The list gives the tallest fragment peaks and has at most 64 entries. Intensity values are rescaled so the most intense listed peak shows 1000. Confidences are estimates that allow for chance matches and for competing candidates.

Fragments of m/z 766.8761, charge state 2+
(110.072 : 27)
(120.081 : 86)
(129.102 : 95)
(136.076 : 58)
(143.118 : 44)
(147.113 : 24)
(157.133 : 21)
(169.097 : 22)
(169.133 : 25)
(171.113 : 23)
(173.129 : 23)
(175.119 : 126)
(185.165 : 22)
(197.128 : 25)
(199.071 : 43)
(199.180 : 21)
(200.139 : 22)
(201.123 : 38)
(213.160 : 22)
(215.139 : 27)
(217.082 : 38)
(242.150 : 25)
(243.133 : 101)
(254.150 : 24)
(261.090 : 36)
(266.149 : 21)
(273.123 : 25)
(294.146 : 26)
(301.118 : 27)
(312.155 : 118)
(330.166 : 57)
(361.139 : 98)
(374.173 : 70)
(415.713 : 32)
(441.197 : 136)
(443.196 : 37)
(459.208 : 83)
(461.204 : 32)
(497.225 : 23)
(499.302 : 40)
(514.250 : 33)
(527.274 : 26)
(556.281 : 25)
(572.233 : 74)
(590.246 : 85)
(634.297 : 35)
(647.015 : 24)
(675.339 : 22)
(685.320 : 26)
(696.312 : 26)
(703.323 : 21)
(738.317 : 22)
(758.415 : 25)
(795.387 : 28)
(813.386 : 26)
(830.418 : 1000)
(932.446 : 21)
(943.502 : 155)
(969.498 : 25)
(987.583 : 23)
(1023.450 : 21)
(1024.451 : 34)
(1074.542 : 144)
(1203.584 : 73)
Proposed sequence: ESLEMIPVQMAER (99%)
Modified residues: none
Formula: C64H109N17O22S2
Share of listed intensity explained: 68%
Cleavages seen: 7 of 12
Neutral mass: 1531.738 Da
Order not shown by the fragments: E1-S2, P7-V8, Q9-E12
Annotated peaks:
| m/z | ion |
|---|---|
| 169.13 | internal PV-CO |
| 173.13 | internal SL-CO |
| 175.12 | y1 |
| 197.13 | internal PV |
| 199.07 | b2-H2O |
| 201.12 | internal SL |
| 215.14 | internal LE-CO |
| 217.08 | b2 |
| 243.13 | internal LE |
| 261.09 | internal EM |
| 312.16 | b3-H2O |
| 330.17 | b3 |
| 374.17 | internal LEM |
| 415.71 | y7++ |
| 441.20 | b4-H2O |
| 459.21 | b4 |
| 461.20 | internal SLEM |
| 572.23 | b5-H2O |
| 590.25 | b5 |
| 634.30 | y5 |
| 685.32 | b6-H2O |
| 813.39 | y7-NH3 |
| 830.42 | y7 |
| 943.50 | y8 |
| 1074.54 | y9 |
| 1203.58 | y10 |

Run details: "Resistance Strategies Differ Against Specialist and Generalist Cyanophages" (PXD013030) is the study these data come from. Experimental condition: organism: Synechococcus; treatment: uninfected. The enzyme used for digestion was trypsin. Precursors were fragmented using HCD; instrument: Q Exactive.